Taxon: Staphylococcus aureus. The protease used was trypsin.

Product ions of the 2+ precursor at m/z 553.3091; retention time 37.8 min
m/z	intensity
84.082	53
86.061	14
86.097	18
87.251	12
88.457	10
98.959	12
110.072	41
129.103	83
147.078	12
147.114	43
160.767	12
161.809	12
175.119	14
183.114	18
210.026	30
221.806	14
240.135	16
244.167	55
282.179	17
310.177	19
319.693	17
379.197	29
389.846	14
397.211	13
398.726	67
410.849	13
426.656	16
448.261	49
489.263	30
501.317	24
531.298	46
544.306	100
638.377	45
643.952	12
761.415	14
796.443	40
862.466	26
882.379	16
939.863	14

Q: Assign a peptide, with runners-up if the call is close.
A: [Gln->pyro-Glu]-QVVSAHRTPK, 99%

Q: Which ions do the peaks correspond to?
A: 147.114: y1+, 244.167: y2+, 501.317: y4+, 638.377: y5+, 319.693: y5++, 796.443: y7+, 398.726: y7++, 448.261: y8++, 310.177: b3+, 397.211: b4+, 761.415: b7+, 862.466: b8+, 129.103: y1-H2O+, 379.197: b4-H2O+, 183.114: a2+, 282.179: a3+, 544.306: precursor-H2O++, 84.082: immonium K-NH3, 110.072: immonium H

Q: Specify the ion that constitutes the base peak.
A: mz=544.306; ion=precursor-H2O++; description=the whole peptide after loss of water

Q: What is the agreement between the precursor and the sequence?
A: Taking 553.3093 as the calculated m/z, the error equals -0.3 ppm.